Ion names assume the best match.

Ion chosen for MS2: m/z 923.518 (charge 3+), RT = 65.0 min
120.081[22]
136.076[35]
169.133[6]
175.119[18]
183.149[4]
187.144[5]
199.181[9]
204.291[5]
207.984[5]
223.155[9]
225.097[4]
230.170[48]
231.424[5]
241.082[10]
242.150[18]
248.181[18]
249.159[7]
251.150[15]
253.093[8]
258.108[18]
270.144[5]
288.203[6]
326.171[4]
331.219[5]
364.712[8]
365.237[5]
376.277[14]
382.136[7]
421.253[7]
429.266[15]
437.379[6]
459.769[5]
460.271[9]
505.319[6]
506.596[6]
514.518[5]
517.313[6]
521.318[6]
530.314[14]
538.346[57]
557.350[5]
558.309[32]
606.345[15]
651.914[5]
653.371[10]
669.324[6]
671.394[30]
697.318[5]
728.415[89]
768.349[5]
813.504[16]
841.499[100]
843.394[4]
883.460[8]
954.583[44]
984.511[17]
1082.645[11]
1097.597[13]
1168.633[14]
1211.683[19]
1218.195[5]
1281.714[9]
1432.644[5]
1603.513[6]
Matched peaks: {"841.499": "b6", "728.415": "b5", "538.346": "y4", "230.170": "tag ion", "954.583": "b7", "136.076": "Y immonium", "558.309": "b3", "671.394": "b4", "1211.683": "b9", "242.150": "internal-LQ", "258.108": "internal-QE", "175.119": "y1", "984.511": "y8", "813.504": "a6", "429.266": "b2", "251.150": "internal-HL", "530.314": "a3", "1168.633": "y10", "1097.597": "y9", "1082.645": "b8", "653.371": "y5", "1281.714": "y11", "223.155": "internal-HL-CO", "253.093": "internal-DH", "883.460": "y7", "382.136": "internal-EDH", "521.318": "y4-NH3", "288.203": "y2", "225.097": "internal-DH-CO"}
Candidates, best first:
- [+229.1629]-AQELGLLQEYLLALTTEDHLLR (near certain)
Modifications: a TMT 6/10/11-plex tag on the N-terminus
Chemical formula: C122[13C]4H207N30[15N]O38
Calculated monoisotopic mass: 2767.5323 Da
Bond coverage: 17 of 21
From protein: Zinc finger ZZ-type and EF-hand domain containing 1 (Zzef1, D3ZG78)
Location: 2914-2935
Organism: Rattus norvegicus
Observed mass: 2767.532 Da

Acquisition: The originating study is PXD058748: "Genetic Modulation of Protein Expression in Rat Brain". The sample derives from Rattus norvegicus. Experimental condition: material: whole brain. Digestion of the proteins employed trypsin. MS instrument: Orbitrap Fusion | fragmentation: HCD.